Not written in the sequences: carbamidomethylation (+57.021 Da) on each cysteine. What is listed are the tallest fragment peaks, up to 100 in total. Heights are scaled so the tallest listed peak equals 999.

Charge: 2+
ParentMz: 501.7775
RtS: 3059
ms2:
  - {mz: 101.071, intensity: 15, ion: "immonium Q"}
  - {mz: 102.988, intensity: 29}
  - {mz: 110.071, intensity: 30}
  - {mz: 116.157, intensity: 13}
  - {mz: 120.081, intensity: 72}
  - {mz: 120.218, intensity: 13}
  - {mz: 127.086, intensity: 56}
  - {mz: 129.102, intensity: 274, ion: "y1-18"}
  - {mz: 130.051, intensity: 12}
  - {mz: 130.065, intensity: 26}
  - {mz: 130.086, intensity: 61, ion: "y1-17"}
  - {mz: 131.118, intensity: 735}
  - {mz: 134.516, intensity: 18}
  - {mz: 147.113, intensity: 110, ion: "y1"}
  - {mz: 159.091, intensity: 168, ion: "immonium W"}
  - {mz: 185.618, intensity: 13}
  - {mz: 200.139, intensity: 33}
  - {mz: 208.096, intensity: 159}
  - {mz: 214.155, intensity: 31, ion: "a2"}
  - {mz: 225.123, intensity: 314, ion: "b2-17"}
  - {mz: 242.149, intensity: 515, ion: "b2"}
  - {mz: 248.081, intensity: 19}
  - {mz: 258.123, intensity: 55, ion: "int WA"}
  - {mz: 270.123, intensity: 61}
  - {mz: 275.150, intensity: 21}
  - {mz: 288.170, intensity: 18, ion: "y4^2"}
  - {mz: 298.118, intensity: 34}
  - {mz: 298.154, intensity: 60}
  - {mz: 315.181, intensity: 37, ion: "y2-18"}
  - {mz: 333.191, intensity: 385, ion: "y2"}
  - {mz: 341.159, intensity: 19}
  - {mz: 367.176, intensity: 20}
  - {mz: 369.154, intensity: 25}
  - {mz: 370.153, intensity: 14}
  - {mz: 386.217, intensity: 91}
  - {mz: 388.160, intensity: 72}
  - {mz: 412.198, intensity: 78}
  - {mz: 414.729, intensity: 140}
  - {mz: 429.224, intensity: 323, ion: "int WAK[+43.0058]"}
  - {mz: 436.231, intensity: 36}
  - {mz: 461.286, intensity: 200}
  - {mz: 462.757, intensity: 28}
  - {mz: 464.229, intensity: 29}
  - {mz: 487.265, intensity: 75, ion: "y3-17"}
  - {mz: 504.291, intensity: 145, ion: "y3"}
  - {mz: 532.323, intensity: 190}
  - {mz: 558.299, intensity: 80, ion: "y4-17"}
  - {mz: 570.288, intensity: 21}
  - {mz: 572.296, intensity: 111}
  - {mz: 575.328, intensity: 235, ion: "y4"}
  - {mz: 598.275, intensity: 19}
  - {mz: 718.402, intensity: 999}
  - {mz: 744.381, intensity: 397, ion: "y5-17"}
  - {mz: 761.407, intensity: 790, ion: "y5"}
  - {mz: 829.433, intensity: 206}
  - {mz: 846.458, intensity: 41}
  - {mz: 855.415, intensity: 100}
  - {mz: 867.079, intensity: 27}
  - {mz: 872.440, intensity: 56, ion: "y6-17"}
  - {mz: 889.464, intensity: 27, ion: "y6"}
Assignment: LQWAK[+43.0058]WK
Certainty: 90%
Formula: C49H71N13O10 | Theoretical neutral mass: 1001.5447 Da | Mass error: -4.2 ppm | Intensity explained: 51% | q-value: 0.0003 | From protein: Nebulin (Neb, A0A571BF58) | Measured neutral mass: 1001.540 Da

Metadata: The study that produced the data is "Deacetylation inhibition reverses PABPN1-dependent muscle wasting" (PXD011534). Source species: Mus musculus. Conditions of this sample: genotype: PABPN1 knockdown (shRNA); extract: acetyl-lysine peptide enrichment. Proteins were proteolysed with trypsin. Data acquired on Q Exactive.